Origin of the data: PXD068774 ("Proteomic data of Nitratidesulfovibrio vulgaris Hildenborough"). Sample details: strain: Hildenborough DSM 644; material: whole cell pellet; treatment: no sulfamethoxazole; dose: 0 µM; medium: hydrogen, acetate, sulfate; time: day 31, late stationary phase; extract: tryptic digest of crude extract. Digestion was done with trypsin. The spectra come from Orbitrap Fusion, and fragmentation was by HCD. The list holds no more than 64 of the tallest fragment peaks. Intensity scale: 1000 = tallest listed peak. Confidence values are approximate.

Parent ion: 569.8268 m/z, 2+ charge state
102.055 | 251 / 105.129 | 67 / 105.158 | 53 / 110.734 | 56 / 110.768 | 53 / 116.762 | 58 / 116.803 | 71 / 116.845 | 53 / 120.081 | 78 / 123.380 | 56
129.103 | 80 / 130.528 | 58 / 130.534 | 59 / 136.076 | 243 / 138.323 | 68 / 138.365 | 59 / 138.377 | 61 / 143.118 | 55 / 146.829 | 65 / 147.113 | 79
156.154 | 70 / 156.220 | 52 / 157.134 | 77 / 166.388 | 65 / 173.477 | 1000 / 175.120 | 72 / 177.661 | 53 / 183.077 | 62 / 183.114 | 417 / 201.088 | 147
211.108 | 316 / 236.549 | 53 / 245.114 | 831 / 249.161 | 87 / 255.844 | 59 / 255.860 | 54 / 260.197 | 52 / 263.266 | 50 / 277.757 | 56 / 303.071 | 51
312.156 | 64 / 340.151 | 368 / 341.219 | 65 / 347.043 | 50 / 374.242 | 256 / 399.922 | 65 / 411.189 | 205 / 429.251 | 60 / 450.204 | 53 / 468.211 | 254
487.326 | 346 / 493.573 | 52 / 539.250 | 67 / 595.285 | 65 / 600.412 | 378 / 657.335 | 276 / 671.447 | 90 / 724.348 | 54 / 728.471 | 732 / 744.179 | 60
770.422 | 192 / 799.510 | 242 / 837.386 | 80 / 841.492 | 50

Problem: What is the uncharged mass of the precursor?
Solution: Using (m/z − 1.00728) × 2, the mass is 1137.639 Da.

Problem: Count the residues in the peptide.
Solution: The peptide has 11 residues.

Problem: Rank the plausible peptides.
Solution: (-17.03)-QVEAGALLNLK (99%)

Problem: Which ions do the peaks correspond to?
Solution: 102.055 -> immonium E, 129.103 -> y(1)-H2O, 147.113 -> y(1), 183.077 -> internal EA-H2O, 183.114 -> a(2), 201.088 -> internal EA, 211.108 -> b(2), 260.197 -> y(2), 312.156 -> a(3), 340.151 -> b(3), 341.219 -> internal LLN, 374.242 -> y(3), 411.189 -> b(4), 450.204 -> b(5)-H2O, 468.211 -> b(5), 487.326 -> y(4), 539.250 -> b(6), 600.412 -> y(5), 671.447 -> y(6), 728.471 -> y(7), 799.510 -> y(8)

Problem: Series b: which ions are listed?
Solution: b2, b3, b4, b5 and b6.